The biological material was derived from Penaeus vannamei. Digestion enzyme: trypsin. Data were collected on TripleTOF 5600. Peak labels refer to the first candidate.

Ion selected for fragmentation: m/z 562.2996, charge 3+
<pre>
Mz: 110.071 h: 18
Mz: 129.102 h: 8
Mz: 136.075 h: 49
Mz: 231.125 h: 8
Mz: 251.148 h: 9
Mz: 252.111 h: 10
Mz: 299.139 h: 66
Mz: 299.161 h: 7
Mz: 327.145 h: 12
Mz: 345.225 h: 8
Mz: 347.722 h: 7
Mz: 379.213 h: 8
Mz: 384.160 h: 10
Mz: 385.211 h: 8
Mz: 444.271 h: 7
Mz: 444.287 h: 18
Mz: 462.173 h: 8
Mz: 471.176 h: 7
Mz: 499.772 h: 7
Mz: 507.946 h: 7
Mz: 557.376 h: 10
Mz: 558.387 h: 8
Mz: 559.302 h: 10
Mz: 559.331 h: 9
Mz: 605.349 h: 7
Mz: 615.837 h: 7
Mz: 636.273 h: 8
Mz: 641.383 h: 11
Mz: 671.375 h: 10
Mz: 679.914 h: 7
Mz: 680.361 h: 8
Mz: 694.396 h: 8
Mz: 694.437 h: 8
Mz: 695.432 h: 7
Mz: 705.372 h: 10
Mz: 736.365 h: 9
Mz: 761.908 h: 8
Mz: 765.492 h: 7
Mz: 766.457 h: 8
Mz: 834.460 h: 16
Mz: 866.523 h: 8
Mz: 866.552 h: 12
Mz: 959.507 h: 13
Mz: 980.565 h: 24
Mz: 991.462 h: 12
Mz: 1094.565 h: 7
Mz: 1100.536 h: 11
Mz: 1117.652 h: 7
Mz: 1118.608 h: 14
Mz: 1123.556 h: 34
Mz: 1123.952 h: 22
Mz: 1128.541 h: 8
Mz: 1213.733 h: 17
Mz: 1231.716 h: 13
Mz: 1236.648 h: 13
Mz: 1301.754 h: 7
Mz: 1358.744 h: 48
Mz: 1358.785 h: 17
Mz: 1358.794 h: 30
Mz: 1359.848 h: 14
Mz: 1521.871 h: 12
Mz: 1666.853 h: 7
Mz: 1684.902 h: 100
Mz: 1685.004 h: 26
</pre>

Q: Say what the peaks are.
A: 345.225 -> y3 +LGR, 444.287 -> y4 +V, 557.376 -> y5 +I, 694.437 -> y6 +H, 347.722 -> y6++, 866.523 -> y8 +TA, 980.565 -> y9 +N, 1301.754 -> y12 +ALH, 1358.785 -> y13 +G, 507.946 -> y14+++ +Y, 384.160 -> b3 +YYG, 991.462 -> b9, 1128.541 -> b10 +H, 671.375 -> y13-NH3++, 299.139 -> a2, 1100.536 -> a10, 1684.902 -> precursor, 110.071 -> immonium H, 136.075 -> immonium Y

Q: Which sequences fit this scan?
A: YYGALHNTAHIVLGR (0.99)